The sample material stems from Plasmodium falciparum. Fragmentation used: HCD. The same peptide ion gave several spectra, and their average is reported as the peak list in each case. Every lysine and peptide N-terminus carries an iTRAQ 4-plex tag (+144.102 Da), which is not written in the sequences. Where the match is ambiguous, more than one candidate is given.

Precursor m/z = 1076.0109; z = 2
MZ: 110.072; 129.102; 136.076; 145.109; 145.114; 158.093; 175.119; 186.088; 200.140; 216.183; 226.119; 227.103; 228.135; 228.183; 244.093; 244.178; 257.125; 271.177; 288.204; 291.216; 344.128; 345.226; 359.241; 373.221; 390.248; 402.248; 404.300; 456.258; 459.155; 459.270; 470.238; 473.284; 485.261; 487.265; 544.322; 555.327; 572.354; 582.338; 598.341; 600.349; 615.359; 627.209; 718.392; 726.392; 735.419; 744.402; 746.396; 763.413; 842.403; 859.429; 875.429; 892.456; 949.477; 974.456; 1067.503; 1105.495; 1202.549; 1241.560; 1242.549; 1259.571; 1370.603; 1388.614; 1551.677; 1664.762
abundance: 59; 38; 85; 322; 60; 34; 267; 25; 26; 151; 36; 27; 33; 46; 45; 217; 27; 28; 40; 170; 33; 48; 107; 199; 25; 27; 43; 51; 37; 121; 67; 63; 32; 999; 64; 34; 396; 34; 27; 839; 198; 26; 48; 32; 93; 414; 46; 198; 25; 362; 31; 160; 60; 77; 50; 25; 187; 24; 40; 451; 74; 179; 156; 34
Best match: VENLYEGPMDDEAANAIR, probability 99%
Modifications: only the fixed ones
Chemical formula: C88[13C]3H143N24[15N]O33S
Monoisotopic mass: 2150.0072 Da
Backbone bonds with an ion: 17 of 17
Ion assignments: immonium Y = 136.08; cleaved tag = 145.11; y1-NH3 = 158.09; y1 = 175.12; AN internal = 186.09; NL-CO internal = 200.14; a1 = 216.18; NL internal = 228.14; EN internal = 244.09; b1 = 244.18; AAN internal = 257.13; y2-NH3 = 271.18; y2 = 288.20; PMD internal = 344.13; a2 = 345.23; y3 = 359.24; b2 = 373.22; y4-NH3 = 456.26; PMDD internal = 459.16; a3 = 459.27; b3-NH3 = 470.24; y4 = 473.28; b3 = 487.27; y5 = 544.32; a4 = 572.35; b4-H2O = 582.34; b4 = 600.35; y6 = 615.36; y7-H2O = 726.39; a5 = 735.42; y7 = 744.40; b5 = 763.41; y8-NH3 = 842.40; y8 = 859.43; b6-NH3 = 875.43; b6 = 892.46; b7 = 949.48; y9 = 974.46; precursor-NH3++ = 1067.50; y10 = 1105.50; y11 = 1202.55; y12-H2O = 1241.56; y12-NH3 = 1242.55; y12 = 1259.57; y13-H2O = 1370.60; y13 = 1388.61; y14 = 1551.68; y15 = 1664.76